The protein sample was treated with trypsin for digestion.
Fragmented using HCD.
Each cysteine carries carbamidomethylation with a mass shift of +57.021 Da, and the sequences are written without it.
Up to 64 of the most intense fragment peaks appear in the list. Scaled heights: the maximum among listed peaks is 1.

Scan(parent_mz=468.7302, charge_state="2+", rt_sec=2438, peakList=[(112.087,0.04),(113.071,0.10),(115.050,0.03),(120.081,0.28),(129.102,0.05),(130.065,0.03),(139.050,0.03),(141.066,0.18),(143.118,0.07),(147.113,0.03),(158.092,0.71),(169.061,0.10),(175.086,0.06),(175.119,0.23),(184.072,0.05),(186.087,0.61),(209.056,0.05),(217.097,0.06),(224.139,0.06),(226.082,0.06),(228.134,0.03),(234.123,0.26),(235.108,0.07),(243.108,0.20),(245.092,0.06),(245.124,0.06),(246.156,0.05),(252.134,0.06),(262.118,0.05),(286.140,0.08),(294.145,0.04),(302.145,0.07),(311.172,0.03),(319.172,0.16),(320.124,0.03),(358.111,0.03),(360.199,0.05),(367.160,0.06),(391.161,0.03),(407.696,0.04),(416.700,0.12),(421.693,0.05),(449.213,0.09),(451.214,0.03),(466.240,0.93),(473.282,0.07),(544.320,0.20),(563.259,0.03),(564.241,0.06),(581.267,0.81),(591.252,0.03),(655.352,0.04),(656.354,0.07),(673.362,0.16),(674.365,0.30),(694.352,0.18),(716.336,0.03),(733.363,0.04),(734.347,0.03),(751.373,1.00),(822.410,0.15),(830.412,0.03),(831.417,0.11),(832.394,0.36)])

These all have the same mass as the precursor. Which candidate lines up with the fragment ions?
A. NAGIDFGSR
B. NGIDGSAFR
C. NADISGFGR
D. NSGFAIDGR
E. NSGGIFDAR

Option A.

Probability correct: 99%
What each peak is:
- y1, 175.119
- y3, 319.172
- y4, 466.240
- y5, 581.267
- y6, 694.352
- y7, 751.373
- y8, 822.410
- b2, 186.087
- b3, 243.108
- y2-NH3, 245.124
- y3-NH3, 302.145
- y4-NH3, 449.213
- y5-H2O, 563.259
- y5-NH3, 564.241
- y7-H2O, 733.363
- y7-NH3, 734.347
- b2-NH3, 169.061
- b3-NH3, 226.082
- a2, 158.092
- internal GID, 286.140
- internal DFG, 320.124
- imm R-NH3, 112.087
- imm F, 120.081